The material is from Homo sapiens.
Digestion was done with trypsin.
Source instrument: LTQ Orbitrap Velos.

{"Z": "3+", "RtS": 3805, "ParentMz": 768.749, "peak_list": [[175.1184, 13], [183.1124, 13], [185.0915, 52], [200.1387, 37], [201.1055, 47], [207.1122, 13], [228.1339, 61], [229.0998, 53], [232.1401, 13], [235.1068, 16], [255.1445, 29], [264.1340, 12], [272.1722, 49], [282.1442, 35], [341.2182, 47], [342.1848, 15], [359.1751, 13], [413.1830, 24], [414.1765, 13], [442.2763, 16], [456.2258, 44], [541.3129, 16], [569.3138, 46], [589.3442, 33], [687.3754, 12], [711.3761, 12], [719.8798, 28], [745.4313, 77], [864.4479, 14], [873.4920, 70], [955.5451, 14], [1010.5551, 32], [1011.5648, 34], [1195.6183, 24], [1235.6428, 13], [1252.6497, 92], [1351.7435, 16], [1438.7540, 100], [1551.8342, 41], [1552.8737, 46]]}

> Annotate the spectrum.
175.1184,y1 +R
272.1722,y2 +P
442.2763,y4 +GL
589.3442,y5 +F
745.4313,y7 +GV
873.4920,y8 +Q
1010.5551,y9 +H
1252.6497,y12 +GGQ
1438.7540,y14 +SV
719.8798,y14++
1551.8342,y15 +I
185.0915,b2 +SP
282.1442,b3 +P
413.1830,b4 +M
255.1445,y2-NH3
264.1340,b3-H2O
200.1387,int(IN-CO)
201.1055,int(PM-CO)
228.1339,int(IN)
229.0998,int(PM)
341.2182,int(INL)
342.1848,int(PMI)
359.1751,int(MIN)
456.2258,int(PMIN)
569.3138,int(PMINL)
1011.5648,y9 13C

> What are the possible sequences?
SPPMINLISVGGQHQGVFGLPR (almost certain)

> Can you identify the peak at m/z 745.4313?
That peak, m/z 745.4313, is y7: the last 7 residues (GVFGLPR), charge 1+.

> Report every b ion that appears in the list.
b2, b3 and b4.